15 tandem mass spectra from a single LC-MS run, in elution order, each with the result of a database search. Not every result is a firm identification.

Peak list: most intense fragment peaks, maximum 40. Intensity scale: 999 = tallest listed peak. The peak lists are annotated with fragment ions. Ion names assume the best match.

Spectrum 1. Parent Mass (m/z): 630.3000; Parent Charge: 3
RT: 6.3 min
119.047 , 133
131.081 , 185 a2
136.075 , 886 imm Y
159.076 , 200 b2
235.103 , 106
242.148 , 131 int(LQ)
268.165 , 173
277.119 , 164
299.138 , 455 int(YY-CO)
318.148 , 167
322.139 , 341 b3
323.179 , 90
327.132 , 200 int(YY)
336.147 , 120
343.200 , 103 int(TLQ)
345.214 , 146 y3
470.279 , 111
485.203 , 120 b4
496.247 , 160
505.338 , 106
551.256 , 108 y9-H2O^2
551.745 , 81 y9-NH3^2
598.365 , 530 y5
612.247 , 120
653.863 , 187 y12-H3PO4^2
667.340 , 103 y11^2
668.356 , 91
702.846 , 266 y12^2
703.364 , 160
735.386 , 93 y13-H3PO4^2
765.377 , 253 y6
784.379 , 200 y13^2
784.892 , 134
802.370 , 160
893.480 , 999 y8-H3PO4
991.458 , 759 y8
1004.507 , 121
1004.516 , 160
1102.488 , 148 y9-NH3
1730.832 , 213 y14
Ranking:
1. SAYYATLQPES[+79.9663]PRPTK (0.99)
Mods: phosphorylation on S11; Formula: C81H126N21O29P; Error: +0.7 ppm

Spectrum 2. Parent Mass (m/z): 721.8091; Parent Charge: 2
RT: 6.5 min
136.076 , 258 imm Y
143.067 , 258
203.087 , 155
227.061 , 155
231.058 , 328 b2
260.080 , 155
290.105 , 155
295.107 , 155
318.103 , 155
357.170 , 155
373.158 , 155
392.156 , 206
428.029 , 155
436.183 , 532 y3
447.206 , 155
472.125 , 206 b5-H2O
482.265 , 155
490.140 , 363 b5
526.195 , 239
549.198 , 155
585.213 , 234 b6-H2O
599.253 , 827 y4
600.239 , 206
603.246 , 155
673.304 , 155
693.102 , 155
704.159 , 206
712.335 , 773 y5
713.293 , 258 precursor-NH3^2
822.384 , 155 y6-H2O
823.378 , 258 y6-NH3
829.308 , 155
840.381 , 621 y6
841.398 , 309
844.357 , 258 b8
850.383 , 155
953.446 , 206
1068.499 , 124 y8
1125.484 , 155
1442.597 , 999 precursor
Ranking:
1. DDSGDIQLYC[+57.0215]EK (0.99)
Mods: carbamidomethylation on C10; Formula: C59H91N15O25S; Error: +0.4 ppm

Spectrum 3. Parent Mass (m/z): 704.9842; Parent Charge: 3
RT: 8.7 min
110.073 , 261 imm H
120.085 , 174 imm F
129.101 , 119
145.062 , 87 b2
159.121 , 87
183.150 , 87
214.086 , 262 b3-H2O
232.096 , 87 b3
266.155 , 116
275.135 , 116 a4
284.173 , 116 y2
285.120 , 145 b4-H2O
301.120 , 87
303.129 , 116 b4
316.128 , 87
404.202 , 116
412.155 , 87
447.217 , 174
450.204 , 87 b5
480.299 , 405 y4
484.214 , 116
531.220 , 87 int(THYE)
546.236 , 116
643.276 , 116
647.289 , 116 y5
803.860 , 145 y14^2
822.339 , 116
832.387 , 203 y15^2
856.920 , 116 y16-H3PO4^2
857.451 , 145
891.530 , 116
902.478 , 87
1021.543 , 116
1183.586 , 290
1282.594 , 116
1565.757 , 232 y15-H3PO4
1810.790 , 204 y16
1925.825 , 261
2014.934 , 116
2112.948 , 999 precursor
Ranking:
1. SGSAFGSTHYESAALS[+79.9663]PVHK (0.80)

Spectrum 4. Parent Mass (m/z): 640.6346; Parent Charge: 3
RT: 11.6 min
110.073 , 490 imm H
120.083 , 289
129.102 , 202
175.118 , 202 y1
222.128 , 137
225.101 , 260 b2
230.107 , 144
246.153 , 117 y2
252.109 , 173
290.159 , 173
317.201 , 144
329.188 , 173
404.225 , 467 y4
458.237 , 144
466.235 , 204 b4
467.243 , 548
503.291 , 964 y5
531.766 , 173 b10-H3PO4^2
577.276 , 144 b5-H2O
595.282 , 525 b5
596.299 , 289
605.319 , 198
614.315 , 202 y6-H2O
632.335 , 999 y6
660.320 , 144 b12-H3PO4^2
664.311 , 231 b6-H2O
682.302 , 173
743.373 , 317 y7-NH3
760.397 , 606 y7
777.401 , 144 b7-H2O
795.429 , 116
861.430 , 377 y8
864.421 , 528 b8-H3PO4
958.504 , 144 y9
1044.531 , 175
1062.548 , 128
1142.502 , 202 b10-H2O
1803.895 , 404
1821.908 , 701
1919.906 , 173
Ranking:
1. HSLQESLS[+79.9663]PTQEVSAAR (0.90)
2. HSLQES[+79.9663]LSPTQEVSAAR (0.05)
Mods: phosphorylation on S8; Formula: C76H127N24O32P; Error: +1.8 ppm

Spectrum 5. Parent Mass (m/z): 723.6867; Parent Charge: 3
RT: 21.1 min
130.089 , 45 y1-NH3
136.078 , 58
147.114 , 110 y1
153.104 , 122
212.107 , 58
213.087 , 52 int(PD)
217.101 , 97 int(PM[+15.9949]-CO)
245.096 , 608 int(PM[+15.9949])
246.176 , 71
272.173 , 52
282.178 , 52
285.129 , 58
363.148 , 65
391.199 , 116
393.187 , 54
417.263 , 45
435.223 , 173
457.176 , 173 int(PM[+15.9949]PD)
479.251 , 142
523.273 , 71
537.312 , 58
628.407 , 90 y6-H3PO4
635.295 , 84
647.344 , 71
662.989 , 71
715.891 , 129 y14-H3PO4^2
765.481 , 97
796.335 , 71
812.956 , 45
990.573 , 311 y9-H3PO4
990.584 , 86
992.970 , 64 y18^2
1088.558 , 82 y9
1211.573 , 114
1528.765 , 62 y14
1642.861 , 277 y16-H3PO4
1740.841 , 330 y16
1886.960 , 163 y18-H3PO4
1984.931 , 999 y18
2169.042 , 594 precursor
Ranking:
1. LAPM[+15.9949]PDPNGATPQHVS[+79.9663]TIVK (0.60)
2. LAPM[+15.9949]PDPNGATPQHVST[+79.9663]IVK (0.30)

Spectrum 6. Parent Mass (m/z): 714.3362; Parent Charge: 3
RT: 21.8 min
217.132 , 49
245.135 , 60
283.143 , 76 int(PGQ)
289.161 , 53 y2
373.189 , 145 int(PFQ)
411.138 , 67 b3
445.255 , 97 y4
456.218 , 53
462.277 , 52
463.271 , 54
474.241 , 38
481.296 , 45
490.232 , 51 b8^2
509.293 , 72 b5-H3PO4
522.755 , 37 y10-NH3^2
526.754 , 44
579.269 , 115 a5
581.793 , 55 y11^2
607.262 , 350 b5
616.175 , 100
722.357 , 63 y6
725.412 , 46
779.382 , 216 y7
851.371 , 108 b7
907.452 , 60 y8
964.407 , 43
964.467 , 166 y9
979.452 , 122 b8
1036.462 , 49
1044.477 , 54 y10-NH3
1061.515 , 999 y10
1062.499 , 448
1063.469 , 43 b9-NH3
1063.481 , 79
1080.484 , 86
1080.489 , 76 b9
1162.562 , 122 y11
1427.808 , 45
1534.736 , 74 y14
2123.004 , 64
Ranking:
1. SRS[+79.9663]PVPFQTPGQGNYGVNR (0.85)
2. S[+79.9663]RSPVPFQTPGQGNYGVNR (0.15)
Mods: phosphorylation on S3; Formula: C89H138N29O31P; Error: +0.8 ppm

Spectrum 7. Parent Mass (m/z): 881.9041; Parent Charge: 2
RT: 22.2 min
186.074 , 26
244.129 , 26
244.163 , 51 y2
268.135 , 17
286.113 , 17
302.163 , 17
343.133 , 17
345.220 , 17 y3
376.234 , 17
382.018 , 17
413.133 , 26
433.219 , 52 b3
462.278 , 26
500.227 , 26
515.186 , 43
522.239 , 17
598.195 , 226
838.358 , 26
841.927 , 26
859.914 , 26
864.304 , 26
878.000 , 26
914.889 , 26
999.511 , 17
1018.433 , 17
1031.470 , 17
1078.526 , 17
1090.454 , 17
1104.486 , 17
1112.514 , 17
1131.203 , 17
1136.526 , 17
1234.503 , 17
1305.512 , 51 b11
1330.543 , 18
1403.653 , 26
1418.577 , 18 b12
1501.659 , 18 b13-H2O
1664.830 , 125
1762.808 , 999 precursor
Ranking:
1. FERPSSSEY[+79.9663]AAITPK (0.45)
2. FERPSSS[+79.9663]EYAAITPK (0.15)
3. FERPS[+79.9663]SSEYAAITPK (0.15)
4. FERPSS[+79.9663]SEYAAITPK (0.15)

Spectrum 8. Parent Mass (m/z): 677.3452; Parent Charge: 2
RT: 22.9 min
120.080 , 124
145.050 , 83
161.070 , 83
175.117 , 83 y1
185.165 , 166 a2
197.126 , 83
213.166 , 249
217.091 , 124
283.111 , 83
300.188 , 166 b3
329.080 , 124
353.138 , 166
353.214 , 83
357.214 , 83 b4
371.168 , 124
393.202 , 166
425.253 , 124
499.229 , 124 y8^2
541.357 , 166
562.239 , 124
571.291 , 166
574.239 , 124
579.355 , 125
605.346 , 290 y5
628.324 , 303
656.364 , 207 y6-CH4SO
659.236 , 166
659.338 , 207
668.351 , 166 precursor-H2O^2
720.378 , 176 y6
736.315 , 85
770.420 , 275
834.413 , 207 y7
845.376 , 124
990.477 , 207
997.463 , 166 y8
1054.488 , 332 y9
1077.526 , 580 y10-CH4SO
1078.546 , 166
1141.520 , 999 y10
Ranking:
1. VLSGYNDVIM[+15.9949]AR (0.99)
Mods: oxidation on M10; Formula: C58H96N16O19S; Error: +0.0 ppm

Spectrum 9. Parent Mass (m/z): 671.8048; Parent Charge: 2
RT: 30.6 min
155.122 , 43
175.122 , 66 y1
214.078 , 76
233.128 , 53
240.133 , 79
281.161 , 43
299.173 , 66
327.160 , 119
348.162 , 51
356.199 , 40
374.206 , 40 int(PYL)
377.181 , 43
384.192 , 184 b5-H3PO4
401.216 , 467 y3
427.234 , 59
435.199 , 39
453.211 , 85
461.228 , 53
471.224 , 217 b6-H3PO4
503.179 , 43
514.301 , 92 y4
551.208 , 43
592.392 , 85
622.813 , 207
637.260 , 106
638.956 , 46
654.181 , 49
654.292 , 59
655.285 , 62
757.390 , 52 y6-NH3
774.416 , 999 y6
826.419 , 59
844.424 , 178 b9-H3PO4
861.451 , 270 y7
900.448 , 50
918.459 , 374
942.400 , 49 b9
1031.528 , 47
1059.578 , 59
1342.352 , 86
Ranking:
1. SGS[+79.9663]LGSPYLPER (0.70)
2. S[+79.9663]GSLGSPYLPER (0.25)

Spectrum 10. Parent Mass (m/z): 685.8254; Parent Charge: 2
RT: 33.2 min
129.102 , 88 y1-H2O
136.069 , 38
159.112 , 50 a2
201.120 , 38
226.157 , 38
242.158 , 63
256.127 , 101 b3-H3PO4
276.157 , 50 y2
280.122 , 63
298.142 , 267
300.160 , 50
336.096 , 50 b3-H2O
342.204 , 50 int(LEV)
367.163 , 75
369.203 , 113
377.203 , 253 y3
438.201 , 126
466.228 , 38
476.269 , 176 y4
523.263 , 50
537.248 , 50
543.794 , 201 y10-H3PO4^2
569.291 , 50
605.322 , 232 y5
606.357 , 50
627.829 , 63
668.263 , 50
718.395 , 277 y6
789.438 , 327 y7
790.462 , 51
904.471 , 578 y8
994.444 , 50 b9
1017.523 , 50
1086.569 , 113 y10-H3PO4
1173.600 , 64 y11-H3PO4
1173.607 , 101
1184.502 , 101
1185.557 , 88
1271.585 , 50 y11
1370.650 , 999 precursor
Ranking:
1. VSS[+79.9663]LDALEVTEK (0.85)
2. VS[+79.9663]SLDALEVTEK (0.15)
Mods: phosphorylation on S3; Formula: C55H96N13O25P; Error: -1.1 ppm

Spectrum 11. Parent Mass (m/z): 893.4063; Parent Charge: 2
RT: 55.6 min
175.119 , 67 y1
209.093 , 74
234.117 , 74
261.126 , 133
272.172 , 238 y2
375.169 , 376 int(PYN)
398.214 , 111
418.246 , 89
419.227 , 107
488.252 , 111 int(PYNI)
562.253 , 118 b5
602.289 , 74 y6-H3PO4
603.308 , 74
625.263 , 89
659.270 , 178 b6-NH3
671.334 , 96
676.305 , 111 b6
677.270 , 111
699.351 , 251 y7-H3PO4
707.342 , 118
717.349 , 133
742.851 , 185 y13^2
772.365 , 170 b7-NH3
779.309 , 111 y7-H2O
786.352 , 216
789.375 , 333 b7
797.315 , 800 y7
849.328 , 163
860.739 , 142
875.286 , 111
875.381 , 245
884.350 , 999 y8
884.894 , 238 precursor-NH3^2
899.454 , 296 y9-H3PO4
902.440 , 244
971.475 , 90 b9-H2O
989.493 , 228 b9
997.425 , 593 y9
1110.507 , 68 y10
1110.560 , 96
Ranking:
1. VSDPYNILSPSSSS[+79.9663]PR (0.70)
2. VSDPYNILSPSS[+79.9663]SSPR (0.15)
3. VSDPYNILSPSSS[+79.9663]SPR (0.10)
4. VSDPYNILSPS[+79.9663]SSSPR (0.05)

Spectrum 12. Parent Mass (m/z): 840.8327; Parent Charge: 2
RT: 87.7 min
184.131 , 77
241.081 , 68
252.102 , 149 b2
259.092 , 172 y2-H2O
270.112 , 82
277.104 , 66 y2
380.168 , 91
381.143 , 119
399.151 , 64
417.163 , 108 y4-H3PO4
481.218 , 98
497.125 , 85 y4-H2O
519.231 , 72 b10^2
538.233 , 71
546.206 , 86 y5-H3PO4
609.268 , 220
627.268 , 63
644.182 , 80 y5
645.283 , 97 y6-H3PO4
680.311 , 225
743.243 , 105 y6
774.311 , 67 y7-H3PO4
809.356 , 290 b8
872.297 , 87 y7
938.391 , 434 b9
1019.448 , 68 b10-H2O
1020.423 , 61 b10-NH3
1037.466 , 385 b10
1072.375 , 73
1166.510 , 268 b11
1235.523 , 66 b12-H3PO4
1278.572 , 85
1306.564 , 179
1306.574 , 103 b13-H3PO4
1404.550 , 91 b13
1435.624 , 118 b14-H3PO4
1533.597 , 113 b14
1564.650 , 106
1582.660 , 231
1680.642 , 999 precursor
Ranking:
1. HNRSGAADEVES[+79.9663]AEE (0.99)
Mods: phosphorylation on S12; Formula: C62H98N21O32P; Error: +5.0 ppm

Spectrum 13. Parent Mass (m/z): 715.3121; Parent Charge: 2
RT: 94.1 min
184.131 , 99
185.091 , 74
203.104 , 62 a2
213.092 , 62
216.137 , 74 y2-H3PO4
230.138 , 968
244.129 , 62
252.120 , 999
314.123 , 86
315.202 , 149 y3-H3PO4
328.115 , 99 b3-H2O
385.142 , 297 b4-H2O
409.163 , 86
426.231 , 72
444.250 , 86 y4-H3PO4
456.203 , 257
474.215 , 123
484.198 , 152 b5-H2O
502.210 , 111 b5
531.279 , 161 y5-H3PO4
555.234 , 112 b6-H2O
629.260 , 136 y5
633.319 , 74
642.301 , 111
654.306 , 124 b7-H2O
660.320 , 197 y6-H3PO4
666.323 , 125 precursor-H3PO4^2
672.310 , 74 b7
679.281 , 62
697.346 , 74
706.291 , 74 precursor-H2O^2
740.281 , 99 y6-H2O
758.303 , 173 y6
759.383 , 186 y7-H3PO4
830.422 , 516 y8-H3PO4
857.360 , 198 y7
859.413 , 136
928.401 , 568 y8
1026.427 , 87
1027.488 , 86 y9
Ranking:
1. ETDGVAVESEVS[+79.9663]K (0.90)
Mods: phosphorylation on S12; Formula: C55H93N14O28P; Error: +5.3 ppm

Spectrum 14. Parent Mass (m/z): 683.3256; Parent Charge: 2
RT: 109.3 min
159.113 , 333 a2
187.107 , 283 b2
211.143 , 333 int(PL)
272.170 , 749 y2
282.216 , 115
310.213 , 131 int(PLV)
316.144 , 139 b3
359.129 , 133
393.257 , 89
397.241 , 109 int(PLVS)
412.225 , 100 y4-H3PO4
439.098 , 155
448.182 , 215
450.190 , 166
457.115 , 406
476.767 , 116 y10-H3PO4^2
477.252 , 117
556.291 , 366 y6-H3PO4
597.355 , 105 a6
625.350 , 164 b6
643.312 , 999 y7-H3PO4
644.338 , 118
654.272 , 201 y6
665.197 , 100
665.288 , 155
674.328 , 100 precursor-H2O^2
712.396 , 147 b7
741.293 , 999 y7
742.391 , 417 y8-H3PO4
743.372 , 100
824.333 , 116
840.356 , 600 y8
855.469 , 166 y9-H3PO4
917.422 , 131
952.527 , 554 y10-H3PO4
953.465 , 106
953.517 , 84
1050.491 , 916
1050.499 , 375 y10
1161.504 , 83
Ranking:
1. SVEPLVSGSAS[+79.9663]PR (0.95)
Mods: phosphorylation on S11; Formula: C54H93N16O23P; Error: +2.1 ppm

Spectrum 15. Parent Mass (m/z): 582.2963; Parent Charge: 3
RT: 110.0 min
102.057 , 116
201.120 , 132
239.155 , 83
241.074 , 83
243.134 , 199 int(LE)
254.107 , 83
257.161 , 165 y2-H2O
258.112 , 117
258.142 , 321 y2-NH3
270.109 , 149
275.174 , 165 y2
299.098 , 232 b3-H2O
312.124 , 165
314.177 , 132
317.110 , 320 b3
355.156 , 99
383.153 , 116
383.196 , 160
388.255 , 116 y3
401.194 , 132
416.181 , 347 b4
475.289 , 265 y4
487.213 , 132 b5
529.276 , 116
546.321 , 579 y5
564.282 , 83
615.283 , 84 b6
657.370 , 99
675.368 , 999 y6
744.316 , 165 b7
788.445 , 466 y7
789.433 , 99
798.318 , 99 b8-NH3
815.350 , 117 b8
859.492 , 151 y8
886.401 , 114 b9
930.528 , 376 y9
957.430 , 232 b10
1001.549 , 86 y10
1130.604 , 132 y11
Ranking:
1. DSNVAQEAAALEASLQK (0.99)
Mods: none; Formula: C72H121N21O29; Error: +1.8 ppm

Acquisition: Phosphopeptide analysis by LC-MS/MS on a TripleTOF 5600; identification with Mascot and label-free quantification with Skyline. Sample details: organism: Physcomitrella patens. Enzyme: trypsin. Which instrument? TripleTOF 5600.